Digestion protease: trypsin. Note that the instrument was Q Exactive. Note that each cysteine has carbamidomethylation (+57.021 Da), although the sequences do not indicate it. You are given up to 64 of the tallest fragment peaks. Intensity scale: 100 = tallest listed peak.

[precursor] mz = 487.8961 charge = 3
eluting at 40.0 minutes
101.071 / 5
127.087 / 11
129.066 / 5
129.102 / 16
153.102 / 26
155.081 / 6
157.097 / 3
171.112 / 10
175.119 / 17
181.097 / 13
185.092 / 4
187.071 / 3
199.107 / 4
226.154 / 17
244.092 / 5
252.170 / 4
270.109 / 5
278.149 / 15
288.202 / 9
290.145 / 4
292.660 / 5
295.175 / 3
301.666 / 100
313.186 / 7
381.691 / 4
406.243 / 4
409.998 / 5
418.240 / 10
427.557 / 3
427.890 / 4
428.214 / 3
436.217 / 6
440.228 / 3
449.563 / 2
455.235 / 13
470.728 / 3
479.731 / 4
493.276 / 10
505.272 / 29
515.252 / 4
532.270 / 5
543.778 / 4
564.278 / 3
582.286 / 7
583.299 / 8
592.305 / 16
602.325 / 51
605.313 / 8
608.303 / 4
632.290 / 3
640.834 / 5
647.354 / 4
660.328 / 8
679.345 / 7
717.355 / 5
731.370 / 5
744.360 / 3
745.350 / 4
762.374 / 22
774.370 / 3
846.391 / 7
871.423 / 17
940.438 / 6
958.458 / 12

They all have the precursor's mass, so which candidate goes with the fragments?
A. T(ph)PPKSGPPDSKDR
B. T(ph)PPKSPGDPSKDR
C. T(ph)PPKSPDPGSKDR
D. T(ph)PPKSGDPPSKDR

The answer is B, T(ph)PPKSPGDPSKDR. b and y ions that find a matching peak: 12 for A, 15 for B, 12 for C and 13 for D.

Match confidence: 0.99
Explained peaks: 175.119 (y1), 290.145 (y2), 418.240 (y3), 505.272 (y4), 602.325 (y5), 301.666 (y5(2+)), 717.355 (y6), 774.370 (y7), 871.423 (y8), 436.217 (y8(2+)), 958.458 (y9), 479.731 (y9(2+)), 543.778 (y10(2+)), 592.305 (y11(2+)), 640.834 (y12(2+)), 427.557 (y12(3+)), 292.660 (y5-H2O(2+)), 940.438 (y9-H2O), 470.728 (y9-H2O(2+)), 583.299 (y11-H2O(2+)), 181.097 (b2-H3PO4), 278.149 (b3-H3PO4), 406.243 (b4-H3PO4), 493.276 (b5-H3PO4), 647.354 (b7-H3PO4), 762.374 (b8-H3PO4), 381.691 (b8-H3PO4(2+)), 455.235 (precursor-H3PO4(3+)), 127.087 (internal PG-CO), 155.081 (internal PG), 157.097 (internal SP-CO), 185.092 (internal SP), 226.154 (internal PK), 270.109 (internal PGD), 295.175 (internal PKS-H2O), 313.186 (internal PKS), 428.214 (internal DPSK), 582.286 (internal PKSPGD), 427.890 (y12(3+) M+1)